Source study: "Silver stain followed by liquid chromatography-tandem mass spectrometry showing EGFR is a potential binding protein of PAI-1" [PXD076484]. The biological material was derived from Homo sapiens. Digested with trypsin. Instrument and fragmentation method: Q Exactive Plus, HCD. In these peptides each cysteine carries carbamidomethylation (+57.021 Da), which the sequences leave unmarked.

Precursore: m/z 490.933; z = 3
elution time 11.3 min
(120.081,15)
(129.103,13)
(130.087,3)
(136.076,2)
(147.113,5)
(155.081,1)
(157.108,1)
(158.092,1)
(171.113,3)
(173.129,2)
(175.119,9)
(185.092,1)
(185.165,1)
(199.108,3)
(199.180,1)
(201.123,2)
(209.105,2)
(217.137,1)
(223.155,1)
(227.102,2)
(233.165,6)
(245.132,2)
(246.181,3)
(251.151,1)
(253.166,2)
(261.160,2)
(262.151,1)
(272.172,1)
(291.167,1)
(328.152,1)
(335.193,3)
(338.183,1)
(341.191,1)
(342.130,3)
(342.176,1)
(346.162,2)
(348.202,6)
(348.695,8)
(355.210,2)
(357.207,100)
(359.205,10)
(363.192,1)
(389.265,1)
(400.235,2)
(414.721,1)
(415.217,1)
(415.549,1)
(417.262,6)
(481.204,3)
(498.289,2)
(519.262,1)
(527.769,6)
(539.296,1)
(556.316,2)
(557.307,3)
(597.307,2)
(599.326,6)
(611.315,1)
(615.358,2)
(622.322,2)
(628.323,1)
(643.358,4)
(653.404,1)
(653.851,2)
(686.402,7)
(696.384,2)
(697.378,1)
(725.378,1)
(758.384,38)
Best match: FLRPEDPTRPSR - 99%
Chemical formula: C64H103N21O19
Share of listed intensity explained: 75%
Bond coverage: 7 of 11
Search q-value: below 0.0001
From protein: Phosphoribosylformylglycinamidine synthase (PFAS, O15067)
Residues: 283-294
Species: Homo sapiens
Residues the ladder does not order: F1-L2, P4-E5, P7-R9
Fragment assignments: Imm-F at 120.081 | y1-H2O at 157.108 | y1-NH3 at 158.092 | internal-PT-CO at 171.113 | y1 at 175.119 | internal-PS at 185.092 | internal-PT at 199.108 | internal-PE at 227.102 | a2 at 233.165 | b2 at 261.160 | y2 at 262.151 | y3-H2O at 341.191 | internal-PED at 342.130 | y3-NH3 at 342.176 | y6-H2O^2 at 348.202 | y6-NH3^2 at 348.695 | internal-PTR at 355.210 | y6^2 at 357.207 | y3 at 359.205 | a3 at 389.265 | b3-NH3 at 400.235 | y7^2 at 414.721 | b3 at 417.262 | y9^2 at 527.769 | internal-PTRPS at 539.296 | y10-NH3^2 at 597.307 | y5-NH3 at 599.326 | a5 at 615.358 | b5 at 643.358 | y11-NH3^2 at 653.851 | y6-NH3 at 696.384 | b6 at 758.384